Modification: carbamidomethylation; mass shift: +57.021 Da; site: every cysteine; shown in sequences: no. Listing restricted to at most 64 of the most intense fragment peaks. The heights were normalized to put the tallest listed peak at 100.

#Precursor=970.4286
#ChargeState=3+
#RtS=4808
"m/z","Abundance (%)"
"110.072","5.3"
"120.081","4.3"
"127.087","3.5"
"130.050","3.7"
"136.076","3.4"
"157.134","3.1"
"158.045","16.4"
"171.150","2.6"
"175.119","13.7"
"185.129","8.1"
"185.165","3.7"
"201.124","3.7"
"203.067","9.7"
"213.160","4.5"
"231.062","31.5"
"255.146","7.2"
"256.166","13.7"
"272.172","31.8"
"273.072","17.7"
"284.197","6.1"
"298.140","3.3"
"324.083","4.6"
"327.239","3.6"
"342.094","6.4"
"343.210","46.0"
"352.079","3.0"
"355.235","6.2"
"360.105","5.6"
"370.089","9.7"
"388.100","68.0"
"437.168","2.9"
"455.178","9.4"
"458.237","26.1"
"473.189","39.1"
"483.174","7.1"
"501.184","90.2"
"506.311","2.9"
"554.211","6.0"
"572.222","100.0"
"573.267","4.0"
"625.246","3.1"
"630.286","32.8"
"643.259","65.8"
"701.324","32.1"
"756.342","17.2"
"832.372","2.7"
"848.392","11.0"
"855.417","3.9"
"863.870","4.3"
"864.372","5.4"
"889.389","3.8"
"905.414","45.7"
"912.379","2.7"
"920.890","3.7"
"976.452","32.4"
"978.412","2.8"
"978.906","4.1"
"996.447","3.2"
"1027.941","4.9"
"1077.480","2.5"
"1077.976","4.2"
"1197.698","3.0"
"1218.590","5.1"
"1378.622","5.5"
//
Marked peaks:
175.119: y1 +R
272.172: y2 +P
343.210: y3 +A
458.237: y4 +D
573.267: y5 +D
630.286: y6 +G
701.324: y7 +A
848.392: y8 +F
905.414: y9 +G
976.452: y10 +A
1218.590: y11 +K[+114.0429]
1378.622: y12 +C
863.870: y16^2+
920.890: y17^2+ +N
978.412: y18^2+ +D
1027.941: y19^2+ +V
1077.480: y20^2+ +V
158.045: b1 +[+42.0106]-D
273.072: b2 +D
388.100: b3 +D
501.184: b4 +I
572.222: b5 +A
643.259: b6 +A
756.342: b7 +L
855.417: b8 +V
255.146: y2-NH3
912.379: y17-NH3^2+
370.089: b3-H2O
483.174: b4-H2O
554.211: b5-H2O
625.246: b6-H2O
130.050: a1
360.105: a3
473.189: a4
157.134: int IA-CO
185.129: int IA
185.165: int LV-CO
203.067: int DD-CO
213.160: int LV
231.062: int DD
256.166: int IAA
284.197: int ALV
355.235: int AALV
120.081: Imm-F
864.372: y16^2+ isotope
978.906: y18^2+ isotope
1077.976: y20^2+ isotope
Sequence: [+42.0106]-DDDIAALVVDNGSGM[+15.9949]CK[+114.0429]AGFAGDDAPR (confidence 99%)
Modifications: acetylation on the N-terminus, oxidation on M15 and a diglycine remnant of ubiquitin on K17
Molecular formula: C118H185N35O47S2
Intensity explained: 93%
Protein match: Actin, cytoplasmic 1 (ACTB, P60709)
Residues: 2-28
Taxon: Homo sapiens
Neutral mass: 2908.264 Da

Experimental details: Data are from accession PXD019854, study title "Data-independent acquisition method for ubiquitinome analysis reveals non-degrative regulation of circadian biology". This sample is of Homo sapiens origin. Experimental condition: strain: U2OS; material: cells; treatment: MG132 (proteasome inhibitor); dose: 10 µM; time: 4 h; medium: DMEM with 10% fetal bovine serum; extract: diGly (K-ε-GG) antibody enrichment; fraction: pool P2. The sample was digested using trypsin. Acquired on Q Exactive with HCD.